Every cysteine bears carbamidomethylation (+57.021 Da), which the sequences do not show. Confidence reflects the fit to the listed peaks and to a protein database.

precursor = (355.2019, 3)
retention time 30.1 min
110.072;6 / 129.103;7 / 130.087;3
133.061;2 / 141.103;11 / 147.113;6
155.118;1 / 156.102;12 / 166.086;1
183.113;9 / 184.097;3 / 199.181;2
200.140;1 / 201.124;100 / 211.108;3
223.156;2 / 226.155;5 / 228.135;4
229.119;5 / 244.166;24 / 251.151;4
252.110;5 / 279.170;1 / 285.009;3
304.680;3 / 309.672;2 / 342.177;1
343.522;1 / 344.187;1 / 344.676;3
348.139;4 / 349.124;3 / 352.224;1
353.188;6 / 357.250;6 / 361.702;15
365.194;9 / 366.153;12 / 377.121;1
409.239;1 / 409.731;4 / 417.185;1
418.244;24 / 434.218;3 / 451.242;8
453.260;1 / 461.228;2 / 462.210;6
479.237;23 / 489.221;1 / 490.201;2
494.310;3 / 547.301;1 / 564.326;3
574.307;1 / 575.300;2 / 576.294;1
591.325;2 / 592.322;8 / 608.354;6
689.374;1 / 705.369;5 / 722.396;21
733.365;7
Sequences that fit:
  DIINNHLPK, very strong
Modified residues: none
Chemical formula: C47H78N14O14
Calculated mass: 1062.5822 Da
Mass error: +1.6 ppm
Explained intensity: 74%
Backbone bonds with an ion: 7 of 8
Protein's organism: Homo sapiens
Order not shown by the fragments: D1-I2
Interpreted peaks:
110.07 → Imm-H
129.10 → y1-H2O
130.09 → y1-NH3
147.11 → y1
200.14 → internal IN-CO
201.12 → a2
211.11 → b2-H2O
223.16 → internal HL-CO
226.16 → y2-H2O
228.14 → internal IN
229.12 → b2
244.17 → y2
251.15 → internal HL
252.11 → internal NH
304.68 → y5++
342.18 → internal INN
353.19 → y6-NH3++
357.25 → y3
361.70 → y6++
365.19 → internal NHL
366.15 → internal NNH
409.73 → y7-NH3++
418.24 → y7++
479.24 → internal INNH
494.31 → y4
591.33 → y5-NH3
608.35 → y5
705.37 → y6-NH3
722.40 → y6

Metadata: The sample under study is from Homo sapiens. How were the ions fragmented? By HCD.